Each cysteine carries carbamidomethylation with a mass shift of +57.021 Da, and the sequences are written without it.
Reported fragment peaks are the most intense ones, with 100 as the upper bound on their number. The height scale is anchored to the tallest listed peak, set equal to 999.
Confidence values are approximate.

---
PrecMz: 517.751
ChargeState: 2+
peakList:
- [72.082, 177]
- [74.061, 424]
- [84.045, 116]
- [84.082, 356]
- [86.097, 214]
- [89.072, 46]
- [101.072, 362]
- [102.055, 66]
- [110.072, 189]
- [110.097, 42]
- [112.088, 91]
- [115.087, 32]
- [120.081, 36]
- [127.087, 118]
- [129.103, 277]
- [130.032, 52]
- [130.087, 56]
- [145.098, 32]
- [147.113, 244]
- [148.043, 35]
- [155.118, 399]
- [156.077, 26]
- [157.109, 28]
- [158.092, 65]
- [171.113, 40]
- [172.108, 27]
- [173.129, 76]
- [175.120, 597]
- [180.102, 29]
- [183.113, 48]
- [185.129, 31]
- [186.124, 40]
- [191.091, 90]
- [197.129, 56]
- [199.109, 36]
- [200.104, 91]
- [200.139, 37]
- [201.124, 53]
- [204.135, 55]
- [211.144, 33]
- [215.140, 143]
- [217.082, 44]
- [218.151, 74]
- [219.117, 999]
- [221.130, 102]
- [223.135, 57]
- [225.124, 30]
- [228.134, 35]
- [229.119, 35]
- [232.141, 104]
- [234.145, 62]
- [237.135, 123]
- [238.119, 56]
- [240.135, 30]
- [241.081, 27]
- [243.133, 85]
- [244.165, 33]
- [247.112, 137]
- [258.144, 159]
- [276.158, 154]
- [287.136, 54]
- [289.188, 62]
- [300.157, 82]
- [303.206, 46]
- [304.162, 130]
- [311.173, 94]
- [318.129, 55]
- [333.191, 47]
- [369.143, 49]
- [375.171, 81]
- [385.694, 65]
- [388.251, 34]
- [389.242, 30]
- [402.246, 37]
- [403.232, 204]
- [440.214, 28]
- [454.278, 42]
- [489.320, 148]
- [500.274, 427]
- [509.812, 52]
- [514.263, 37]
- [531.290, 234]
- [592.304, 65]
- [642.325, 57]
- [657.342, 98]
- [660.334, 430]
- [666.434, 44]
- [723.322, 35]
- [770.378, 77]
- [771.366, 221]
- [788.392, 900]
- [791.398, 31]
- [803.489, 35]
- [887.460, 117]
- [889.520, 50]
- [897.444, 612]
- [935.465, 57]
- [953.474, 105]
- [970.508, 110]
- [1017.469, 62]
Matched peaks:
| m/z | ion |
|---|---|
| 219.12 | a2 |
| 788.39 | y6 |
| 175.12 | y1 |
| 660.33 | y5 |
| 101.07 | immonium Q |
| 531.29 | y4 |
| 771.37 | y6-NH3 |
| 403.23 | y3 |
| 72.08 | immonium V |
| 247.11 | b2 |
| 304.16 | y2 |
| 887.46 | y7 |
| 84.05 | immonium E-H2O |
| 311.17 | b3-CH4SO |
| 112.09 | immonium R-NH3 |
| 375.17 | b3 |
| 770.38 | y6-H2O |
| 102.06 | immonium E |
| 158.09 | y1-NH3 |
| 385.69 | y6-H2O++ |
| 642.33 | y5-H2O |
| 287.14 | y2-NH3 |
| 183.11 | b2-CH4SO |
| 514.26 | y4-NH3 |
| 157.11 | y1-H2O |
| 440.21 | b4-CH4SO |
Suggested sequence: M(ox)VQEQVER
Reliability: 99%
Other contenders: none
Elemental formula: C41H71N13O16S; Matched intensity: 43%; Cleavages seen: 7 of 7; Protein match: Succinate dehydrogenase flavoprotein subunit (sdhA2, A0ABY3Z053); Position in protein: 433-440; Species: Streptomyces rimosus; Stretches of unproven order: none

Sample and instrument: Species: Streptomyces rimosus subsp. rimosus. Sample details: material: cells. Digested with trypsin. Instrument = Q Exactive HF. Fragments with a clear isotope pattern were recalculated as singly charged ions.